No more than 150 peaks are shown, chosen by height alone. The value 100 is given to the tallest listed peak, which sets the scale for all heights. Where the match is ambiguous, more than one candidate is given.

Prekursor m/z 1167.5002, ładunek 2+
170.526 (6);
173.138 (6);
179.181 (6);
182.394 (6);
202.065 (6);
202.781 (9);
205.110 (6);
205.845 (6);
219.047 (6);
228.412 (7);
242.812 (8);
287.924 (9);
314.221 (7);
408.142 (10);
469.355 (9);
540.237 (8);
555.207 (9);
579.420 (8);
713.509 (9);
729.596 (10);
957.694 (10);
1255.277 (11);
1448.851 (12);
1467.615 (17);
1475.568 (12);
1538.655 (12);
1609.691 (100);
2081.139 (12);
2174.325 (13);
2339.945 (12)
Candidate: DEYFAVAAENEQEQEGWYR
Match confidence: 90%
Elemental formula: C103H140N26O37 | Error: -0.6 ppm | Intensity explained: 41% | Backbone bonds with an ion: 5 of 18 | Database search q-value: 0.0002 | From protein: Insulin receptor substrate 2 (Irs2, P81122) | Residues the ladder does not order: D1-Y3, A5-V6, E9-R19
Ion assignments:
y11 1467.615
y12 1538.655
y13 1609.691
b3 408.142
b4 555.207

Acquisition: Species sampled: Mus musculus. The sample: material: RNA pull-down eluate from differentiated neuronal cell lysate; extract: desthiobiotinylated RNA affinity purification. Digestion of the proteins employed trypsin. The spectra were recorded on Q Exactive HF. The software merged each recognised isotope cluster into one peak at charge 1.